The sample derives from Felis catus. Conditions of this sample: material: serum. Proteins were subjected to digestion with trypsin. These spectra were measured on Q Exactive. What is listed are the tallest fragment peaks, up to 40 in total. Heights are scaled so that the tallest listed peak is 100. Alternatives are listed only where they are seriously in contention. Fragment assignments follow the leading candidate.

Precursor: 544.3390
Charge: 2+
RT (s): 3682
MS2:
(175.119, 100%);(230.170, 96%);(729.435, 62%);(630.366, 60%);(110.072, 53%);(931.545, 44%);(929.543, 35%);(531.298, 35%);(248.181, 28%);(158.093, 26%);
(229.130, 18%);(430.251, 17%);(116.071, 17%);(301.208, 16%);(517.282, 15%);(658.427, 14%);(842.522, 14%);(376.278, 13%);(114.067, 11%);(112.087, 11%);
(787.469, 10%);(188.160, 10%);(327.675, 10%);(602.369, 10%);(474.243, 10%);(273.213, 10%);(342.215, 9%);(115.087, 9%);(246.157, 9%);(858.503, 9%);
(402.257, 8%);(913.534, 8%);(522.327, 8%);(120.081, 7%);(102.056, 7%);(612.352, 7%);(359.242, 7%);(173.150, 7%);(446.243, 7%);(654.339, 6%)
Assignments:
175.119: y1 +R
246.157: y2 +A
359.242: y3 +I
658.427: y6 +TVV
787.469: y7 +E
301.208: b1 +[+229.1629]-A
430.251: b2 +E
531.298: b3 +T
630.366: b4 +V
729.435: b5 +V
842.522: b6 +I
158.093: y1-NH3
229.130: y2-NH3
342.215: y3-NH3
612.352: b4-H2O
273.213: a1
402.257: a2
602.369: a4
102.056: imm. E
112.087: imm. R-NH3
230.170: intact tag
Putative IDs:
- [+229.1629]-AETVVIAR: 0.99
Formula: C45[13C]4H87N12[15N]O14
Share of listed intensity explained: 64%
Cleavages seen: 7 of 7
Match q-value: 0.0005
Stretches of unproven order: none